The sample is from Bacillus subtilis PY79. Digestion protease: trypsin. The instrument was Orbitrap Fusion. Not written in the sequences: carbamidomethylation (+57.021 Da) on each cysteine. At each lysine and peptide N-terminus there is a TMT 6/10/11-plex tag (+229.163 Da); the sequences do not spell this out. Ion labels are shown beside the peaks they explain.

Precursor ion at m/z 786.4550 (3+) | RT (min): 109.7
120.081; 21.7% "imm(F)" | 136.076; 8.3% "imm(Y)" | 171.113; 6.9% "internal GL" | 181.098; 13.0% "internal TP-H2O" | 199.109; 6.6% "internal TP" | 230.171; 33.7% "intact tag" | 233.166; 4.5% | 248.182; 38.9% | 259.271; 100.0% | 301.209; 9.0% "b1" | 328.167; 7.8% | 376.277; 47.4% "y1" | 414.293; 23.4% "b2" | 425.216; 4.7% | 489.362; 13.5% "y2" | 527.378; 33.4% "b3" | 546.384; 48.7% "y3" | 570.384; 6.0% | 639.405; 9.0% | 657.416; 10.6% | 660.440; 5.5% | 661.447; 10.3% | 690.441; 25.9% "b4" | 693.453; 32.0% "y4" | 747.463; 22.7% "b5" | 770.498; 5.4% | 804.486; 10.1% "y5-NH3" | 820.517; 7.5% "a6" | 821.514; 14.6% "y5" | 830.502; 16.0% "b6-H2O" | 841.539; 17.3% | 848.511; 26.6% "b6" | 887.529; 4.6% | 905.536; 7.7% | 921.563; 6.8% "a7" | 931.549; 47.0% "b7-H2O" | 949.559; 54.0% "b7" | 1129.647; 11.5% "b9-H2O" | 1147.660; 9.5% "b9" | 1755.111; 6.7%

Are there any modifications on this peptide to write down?
No, none to report.

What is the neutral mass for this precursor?
Neutral mass = 3 × (m/z − 1.00728) = 2356.343 Da.

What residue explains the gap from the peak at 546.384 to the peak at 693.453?
The spacing comes out at 147.069. That corresponds to phenylalanine (F), residue mass 147.068.

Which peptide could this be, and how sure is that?
AILYGTTPTFLEQFGLK
Match confidence: 99%
Lower-ranked matches: -

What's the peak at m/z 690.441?
Ion: b4. m/z: 690.441. Corresponds to the first 4 residues (AILY), charge 1+.

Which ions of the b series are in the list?
b1, b2, b3, b4, b5, b6, b7 and b9.

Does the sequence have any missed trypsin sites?
No, none.

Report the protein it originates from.
Segregation and condensation protein B (scpB, P35155), residues 145 to 161.